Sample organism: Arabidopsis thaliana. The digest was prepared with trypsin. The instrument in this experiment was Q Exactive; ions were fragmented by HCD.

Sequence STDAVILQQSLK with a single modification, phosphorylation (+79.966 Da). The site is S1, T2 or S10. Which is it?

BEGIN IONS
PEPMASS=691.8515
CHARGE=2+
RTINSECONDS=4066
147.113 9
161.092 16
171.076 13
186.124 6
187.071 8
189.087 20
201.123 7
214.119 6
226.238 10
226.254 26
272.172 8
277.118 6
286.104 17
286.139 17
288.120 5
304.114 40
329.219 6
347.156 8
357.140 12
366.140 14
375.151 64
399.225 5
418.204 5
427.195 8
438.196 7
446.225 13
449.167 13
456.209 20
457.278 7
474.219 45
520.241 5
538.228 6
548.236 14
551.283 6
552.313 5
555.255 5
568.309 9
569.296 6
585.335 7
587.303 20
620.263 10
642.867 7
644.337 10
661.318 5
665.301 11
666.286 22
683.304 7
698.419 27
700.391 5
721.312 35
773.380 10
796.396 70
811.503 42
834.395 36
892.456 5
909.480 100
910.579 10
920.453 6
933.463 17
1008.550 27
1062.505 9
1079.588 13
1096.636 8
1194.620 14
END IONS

So it is S10: STDAVILQQS(+79.97)LK. Ion(s) b4 at 375.151, y6 at 796.396 and y7 at 909.480: match for S10, no match for T2. Supporting ion data: b4 at 375.151, y6 at 796.396 and y7 at 909.480. Fit: S10, not S1.

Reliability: 0.99
Fragment assignments:
147.113,y1
161.092,a2
171.076,b2-H2O
187.071,DA internal
189.087,b2
286.104,b3-H2O
286.139,DAV internal
288.120,TDA internal
304.114,b3
329.219,y3-H3PO4
347.156,a4
357.140,b4-H2O
375.151,b4
399.225,DAVI internal
427.195,y3
446.225,a5
456.209,b5-H2O
457.278,y4-H3PO4
474.219,b5
538.228,y4-NH3
555.255,y4
569.296,b6-H2O
585.335,y5-H3PO4
587.303,b6
642.867,prec-H3PO4 2+
665.301,y5-H2O
666.286,y5-NH3
698.419,y6-H3PO4
700.391,b7
796.396,y6
811.503,y7-H3PO4
892.456,y7-NH3
909.480,y7
910.579,y8-H3PO4
1008.550,y8
1079.588,y9
1096.636,y10-H3PO4
1194.620,y10